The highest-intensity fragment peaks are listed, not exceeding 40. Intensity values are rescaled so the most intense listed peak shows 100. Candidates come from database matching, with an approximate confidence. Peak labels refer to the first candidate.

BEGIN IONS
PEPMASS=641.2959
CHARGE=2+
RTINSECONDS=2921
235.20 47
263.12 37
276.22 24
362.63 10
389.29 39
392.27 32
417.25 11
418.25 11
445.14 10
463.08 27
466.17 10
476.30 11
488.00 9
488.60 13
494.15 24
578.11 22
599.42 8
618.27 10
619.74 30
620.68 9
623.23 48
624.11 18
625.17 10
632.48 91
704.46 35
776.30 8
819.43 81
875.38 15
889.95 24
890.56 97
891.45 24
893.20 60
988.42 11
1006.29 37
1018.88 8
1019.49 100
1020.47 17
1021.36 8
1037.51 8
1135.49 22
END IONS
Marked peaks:
- y2, 276.22
- y3, 389.29
- y6, 704.46
- y7, 819.43
- y8, 890.56
- y9, 1019.49
- b2, 263.12
- b3, 392.27
- b4, 463.08
- b5, 578.11
- b8, 893.20
- b9, 1006.29
- b10, 1135.49
- y5-H2O, 599.42
- b4-H2O, 445.14
- b7-H2O, 776.30
- b8-H2O, 875.38
- b9-H2O, 988.42
- a2, 235.20
- precursor-H2O^2, 632.48
- y8 iso1, 891.45
- y9 iso1, 1020.47
Match: DFEADSEVIEK, 0.99
Theoretical neutral mass: 1280.5772 Da; Bonds covered: 7 of 10; Neutral mass: 1280.577 Da

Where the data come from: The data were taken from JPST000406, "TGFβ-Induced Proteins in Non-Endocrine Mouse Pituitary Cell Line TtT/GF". This sample is of Mus musculus origin. Sample details: strain: TtT/GF; material: cultured cells; silac mix: vehicle (light) and SB431542 TGFβ receptor I inhibitor (heavy); fraction: fraction 1. Proteins were cut into peptides with trypsin. The experiment used LTQ Orbitrap as its mass spectrometer. The fragment scans are low resolution (about ±0.5 m/z).